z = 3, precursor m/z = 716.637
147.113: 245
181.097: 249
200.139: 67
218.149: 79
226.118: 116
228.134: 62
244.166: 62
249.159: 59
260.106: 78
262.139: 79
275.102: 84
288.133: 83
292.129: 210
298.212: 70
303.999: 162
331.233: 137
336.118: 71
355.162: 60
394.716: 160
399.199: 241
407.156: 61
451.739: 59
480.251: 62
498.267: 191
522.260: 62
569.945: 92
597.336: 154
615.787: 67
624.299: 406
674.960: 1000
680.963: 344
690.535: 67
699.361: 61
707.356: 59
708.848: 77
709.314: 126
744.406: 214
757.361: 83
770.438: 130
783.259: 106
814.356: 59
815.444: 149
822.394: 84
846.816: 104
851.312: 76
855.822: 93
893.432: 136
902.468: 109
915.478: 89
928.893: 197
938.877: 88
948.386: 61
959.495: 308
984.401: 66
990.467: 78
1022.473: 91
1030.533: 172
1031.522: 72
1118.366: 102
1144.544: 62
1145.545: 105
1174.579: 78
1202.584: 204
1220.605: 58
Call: YQDDTC[Carbamidomethyl]YGDAGSAFVVHDK (almost certain)
Mods: carbamidomethylation on C6; Chemical formula: C92H130N24O34S; Calculated mass: 2146.8902 Da; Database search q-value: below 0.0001; Protein: Haptoglobin (HP, Q2TBU0); Organism: Bos taurus; Measured neutral mass: 2146.889 Da; Stretches of unproven order: Y1-Q2, D4-C6, G8-D9
Assignments:
147.113: 245 (y1)
181.097: 249 (unknown)
200.139: 67 (unknown)
218.149: 79 (unknown)
226.118: 116 (unknown)
228.134: 62 (unknown)
244.166: 62 (unknown)
249.159: 59 (unknown)
260.106: 78 (unknown)
262.139: 79 (y2)
275.102: 84 (b2-NH3)
288.133: 83 (unknown)
292.129: 210 (b2)
298.212: 70 (unknown)
303.999: 162 (unknown)
331.233: 137 (unknown)
336.118: 71 (internal YGD)
355.162: 60 (unknown)
394.716: 160 (unknown)
399.199: 241 (y3)
407.156: 61 (b3)
451.739: 59 (y8 2+)
480.251: 62 (y9 2+)
498.267: 191 (y4)
522.260: 62 (unknown)
569.945: 92 (unknown)
597.336: 154 (y5)
615.787: 67 (unknown)
624.299: 406 (unknown)
674.960: 1000 (unknown)
680.963: 344 (unknown)
690.535: 67 (unknown)
699.361: 61 (unknown)
707.356: 59 (unknown)
708.848: 77 (unknown)
709.314: 126 (unknown)
744.406: 214 (y6)
757.361: 83 (unknown)
770.438: 130 (unknown)
783.259: 106 (b6)
814.356: 59 (unknown)
815.444: 149 (y7)
822.394: 84 (unknown)
846.816: 104 (unknown)
851.312: 76 (unknown)
855.822: 93 (unknown)
893.432: 136 (unknown)
902.468: 109 (y8)
915.478: 89 (unknown)
928.893: 197 (y17 2+)
938.877: 88 (unknown)
948.386: 61 (unknown)
959.495: 308 (y9)
984.401: 66 (y18-NH3 2+)
990.467: 78 (unknown)
1022.473: 91 (unknown)
1030.533: 172 (y10)
1031.522: 72 (unknown)
1118.366: 102 (b9)
1144.544: 62 (unknown)
1145.545: 105 (unknown)
1174.579: 78 (unknown)
1202.584: 204 (y12)
1220.605: 58 (unknown)

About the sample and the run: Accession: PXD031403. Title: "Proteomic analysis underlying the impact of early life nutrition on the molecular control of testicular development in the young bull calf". This one is from Bos taurus. Recorded for this sample: material: testes parenchyma. The protease used was trypsin. Data were collected with HCD fragmentation on Q Exactive.